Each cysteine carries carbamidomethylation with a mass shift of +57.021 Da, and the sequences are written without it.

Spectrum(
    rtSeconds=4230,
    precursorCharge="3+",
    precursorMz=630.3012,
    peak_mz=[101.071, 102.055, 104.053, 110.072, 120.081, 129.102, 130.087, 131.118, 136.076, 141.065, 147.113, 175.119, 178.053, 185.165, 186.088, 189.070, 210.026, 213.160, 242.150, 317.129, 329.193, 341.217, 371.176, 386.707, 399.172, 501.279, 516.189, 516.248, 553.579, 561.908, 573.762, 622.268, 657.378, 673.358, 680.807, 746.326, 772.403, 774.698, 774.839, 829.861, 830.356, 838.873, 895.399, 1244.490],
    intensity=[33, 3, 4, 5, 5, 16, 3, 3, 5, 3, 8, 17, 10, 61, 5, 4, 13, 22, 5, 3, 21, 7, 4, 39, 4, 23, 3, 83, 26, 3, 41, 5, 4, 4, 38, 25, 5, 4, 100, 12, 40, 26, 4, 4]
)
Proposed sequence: VLQGMVDDGSDDRPAGTR (99%)
Mods: none; Precursor mass error: +3.9 ppm; Explained intensity: 83%; Stretches of unproven order: V6-D7, G9-D11, P14-T17
Fragment assignments:
175.119	y1
501.279	y5
657.378	y6
329.193	y6++
772.403	y7
386.707	y7++
516.248	y10++
573.762	y11++
680.807	y13++
746.326	y14++
774.839	y15++
838.873	y16++
895.399	y17++
213.160	b2
341.217	b3
622.268	y12-H2O++
829.861	y16-H2O++
830.356	y16-NH3++
185.165	a2
186.088	internal-QG
189.070	internal-GM
242.150	internal-LQ
317.129	internal-QGM
101.071	immonium Q
104.053	immonium M

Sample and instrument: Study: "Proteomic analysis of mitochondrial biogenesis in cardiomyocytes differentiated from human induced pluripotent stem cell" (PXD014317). The study's record names Homo sapiens and Mus musculus. The sample: material: iPSC-derived cardiomyocytes; time: day 39 of differentiation; extract: mitochondria-enriched protein extract. Proteins were digested with trypsin. Instrument = Q Exactive.